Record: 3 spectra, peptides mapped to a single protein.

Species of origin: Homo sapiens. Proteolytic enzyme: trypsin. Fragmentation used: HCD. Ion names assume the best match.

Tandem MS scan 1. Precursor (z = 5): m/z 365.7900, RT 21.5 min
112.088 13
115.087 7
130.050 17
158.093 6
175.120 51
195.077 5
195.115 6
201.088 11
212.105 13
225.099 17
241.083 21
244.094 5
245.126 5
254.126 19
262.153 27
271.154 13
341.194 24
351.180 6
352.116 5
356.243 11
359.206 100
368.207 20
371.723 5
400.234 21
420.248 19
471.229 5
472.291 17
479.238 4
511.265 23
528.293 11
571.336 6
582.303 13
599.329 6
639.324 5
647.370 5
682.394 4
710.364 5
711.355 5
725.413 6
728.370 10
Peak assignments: y3 (359.206) | y1 (175.120) | y2 (262.153) | y3-18 (341.194) | b4-17 (511.265) | b3 (400.234) | internal PNR (368.207) | y7(2+) (420.248) | y4 (472.291) | Imm-R-17 (112.088) | internal NR (271.154) | b5-17 (582.303) | internal PN (212.105) | b4 (528.293) | internal AE (201.088) | b6 (728.370) | a5 (571.336) | y1-17 (158.093) | y6-17 (725.413) | b5 (599.329) | internal DQ (244.094) | b6-18 (710.364) | y6(2+) (371.723) | y2-17 (245.126)
Putative peptide: KRDQAEEEPNRIPSR
Confidence: good
Runners-up: none close

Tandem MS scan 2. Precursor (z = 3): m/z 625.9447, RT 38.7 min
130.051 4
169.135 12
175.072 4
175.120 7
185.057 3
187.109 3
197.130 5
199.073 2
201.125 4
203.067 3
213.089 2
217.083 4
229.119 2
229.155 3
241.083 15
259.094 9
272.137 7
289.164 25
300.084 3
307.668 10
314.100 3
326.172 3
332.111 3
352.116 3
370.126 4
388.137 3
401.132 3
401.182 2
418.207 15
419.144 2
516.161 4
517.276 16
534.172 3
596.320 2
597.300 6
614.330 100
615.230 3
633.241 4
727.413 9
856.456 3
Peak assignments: y5 (614.330) | y2 (289.164) | y4 (517.276) | y3 (418.207) | internal EE-18 (241.083) | internal PV-28 (169.135) | y5(2+) (307.668) | internal EE (259.094) | y6 (727.413) | y2-17 (272.137) | y1 (175.120) | y5-17 (597.300) | internal PV (197.130) | internal EEE-18 (370.126) | a2 (175.072) | b6 (633.241) | internal VE-28 (201.125) | b5-18 (516.161) | internal DT (217.083) | y7 (856.456) | b4-18 (401.132) | internal DTD-18 (314.100) | b2 (203.067) | b2-18 (185.057) | internal PVE (326.172) | b6-18 (615.230) | b3-18 (300.084) | b5 (534.172) | internal EEE (388.137) | internal DTD (332.111) | y3-17 (401.182) | b4 (419.144) | y5-18 (596.320) | internal VE (229.119) | internal DT-18 (199.073)
Putative peptide: DSDTDVEEEELPVENR
Confidence: firm
Runners-up: none close

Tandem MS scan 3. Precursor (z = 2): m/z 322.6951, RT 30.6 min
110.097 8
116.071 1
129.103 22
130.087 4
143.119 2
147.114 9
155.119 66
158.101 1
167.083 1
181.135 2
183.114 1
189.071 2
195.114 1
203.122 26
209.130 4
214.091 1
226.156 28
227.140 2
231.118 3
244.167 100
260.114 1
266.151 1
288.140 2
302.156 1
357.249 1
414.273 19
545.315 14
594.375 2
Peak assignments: y2 (244.167) | y2-18 (226.156) | a2 (203.122) | y1-18 (129.103) | y4 (414.273) | y5 (545.315) | y1 (147.114) | y1-17 (130.087) | b2 (231.118) | y2-17 (227.140) | internal MG (189.071) | b3 (288.140) | y3 (357.249) | internal MGI (302.156)
Putative peptide: VMGIPK
Confidence: firm
Runners-up: none close

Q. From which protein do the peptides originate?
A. Mediator of DNA damage checkpoint protein 1 (MDC1, Q14676).